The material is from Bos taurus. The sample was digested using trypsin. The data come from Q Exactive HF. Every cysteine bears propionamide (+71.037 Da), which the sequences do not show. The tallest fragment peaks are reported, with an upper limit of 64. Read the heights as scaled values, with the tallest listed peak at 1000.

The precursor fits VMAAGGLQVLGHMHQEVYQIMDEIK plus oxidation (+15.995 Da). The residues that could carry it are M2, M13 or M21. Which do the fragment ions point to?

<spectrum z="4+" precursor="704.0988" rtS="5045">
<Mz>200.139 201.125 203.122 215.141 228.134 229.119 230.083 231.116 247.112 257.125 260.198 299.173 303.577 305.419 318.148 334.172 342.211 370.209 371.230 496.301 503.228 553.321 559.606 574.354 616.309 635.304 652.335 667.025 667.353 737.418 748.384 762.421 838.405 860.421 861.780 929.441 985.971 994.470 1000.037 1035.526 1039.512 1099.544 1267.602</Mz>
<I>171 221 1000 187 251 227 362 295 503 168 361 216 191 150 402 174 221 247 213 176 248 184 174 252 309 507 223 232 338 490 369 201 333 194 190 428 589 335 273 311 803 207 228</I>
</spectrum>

The site that agrees with b2 at 247.112, y15²⁺ at 929.441 and y16²⁺ at 985.971 is M2 and not M13. Agreement with y5 at 635.304, y16²⁺ at 985.971 and y8 at 1039.512 is found for M2 but not for M21. Answer: M2 (VM[Oxidation]AAGGLQVLGHMHQEVYQIMDEIK).

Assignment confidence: 0.99
Peak assignments:
y2 +IK	260.198
y5 +MDE	635.304
y6 +I	748.384
y8 +YQ	1039.512
y10 +EV	1267.602
y15²⁺	929.441
y16²⁺ +L	985.971
y17²⁺ +V	1035.526
y18²⁺ +Q	1099.544
b2 +VM[Oxidation]	247.112
b3 +A	318.148
b6 +AGG	503.228
b7 +L	616.309
b16²⁺	838.405
y3-H2O	371.230
QV-CO internal	200.139
EV-CO internal	201.125
QV internal	228.134
EV internal	229.119
AAGG internal	257.125
GLQ internal	299.173